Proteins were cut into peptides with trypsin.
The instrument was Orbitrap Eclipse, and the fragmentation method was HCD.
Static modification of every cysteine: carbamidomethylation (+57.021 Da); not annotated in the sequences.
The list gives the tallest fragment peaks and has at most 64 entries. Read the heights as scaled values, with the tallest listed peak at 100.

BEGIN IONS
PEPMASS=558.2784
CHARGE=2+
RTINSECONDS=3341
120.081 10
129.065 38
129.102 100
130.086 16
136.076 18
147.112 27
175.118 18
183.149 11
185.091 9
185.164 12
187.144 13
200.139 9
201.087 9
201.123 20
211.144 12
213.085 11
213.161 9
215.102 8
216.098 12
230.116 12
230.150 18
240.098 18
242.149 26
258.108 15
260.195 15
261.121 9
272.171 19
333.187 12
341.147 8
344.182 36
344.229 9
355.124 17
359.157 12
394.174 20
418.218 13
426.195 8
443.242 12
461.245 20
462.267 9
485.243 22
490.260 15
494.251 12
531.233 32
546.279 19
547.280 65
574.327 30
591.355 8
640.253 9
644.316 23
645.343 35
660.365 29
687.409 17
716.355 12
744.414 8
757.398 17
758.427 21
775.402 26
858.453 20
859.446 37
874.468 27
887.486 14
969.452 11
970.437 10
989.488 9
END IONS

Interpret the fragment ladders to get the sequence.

The precursor sits at m/z 558.2784 with charge 2+, so the neutral mass is 1114.542 Da.

Series: y; read from: C-terminus; start: water plus a proton (19.018):
y1 147.112: +128.094 = K
y3 394.174: +247.062 = maybe C(+57.02) + S; order not shown
y4 531.233: +137.059 = H
y5 644.316: +113.083 = L/I
y6 757.398: +113.082 = L/I
y7 858.453: +101.055 = T
Step from the last y ion to MH+: 257.10 = maybe A + W, or C(+57.02) + P, or E + Q; order not shown

Take a proton (1.007) as the start and read the b series from the N-terminus:
b(n) 129.065: +128.058 = maybe Q, or A + G; order not shown
b(n) 258.108: +129.043 = E
b(n) 359.157: +101.049 = T
b(n) 969.452: +610.295 = residues left unassigned
Gap from the last b ion to MH+ - H2O: 128.09 = K

Together the steps give <128.058>ETLLH<247.062>K, with each open stretch written as its mass. Each L may be isoleucine.

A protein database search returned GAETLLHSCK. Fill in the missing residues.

- GA: calculated 128.059, observed 128.058
- SC[+57.0215]: calculated 247.063, observed 247.062
The peptide's calculated mass is 1114.544 Da.

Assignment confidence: high
Labelled peaks: [(129.07, "b2"), (129.10, "y1-H2O"), (130.09, "y1-NH3"), (147.11, "y1"), (230.12, "a3"), (240.10, "b3-H2O"), (258.11, "b3"), (341.15, "b4-H2O"), (344.18, "internal ETL"), (359.16, "b4"), (394.17, "y3"), (485.24, "y8-H2O 2+"), (494.25, "y8 2+"), (531.23, "y4"), (644.32, "y5"), (757.40, "y6"), (858.45, "y7"), (969.45, "b9")]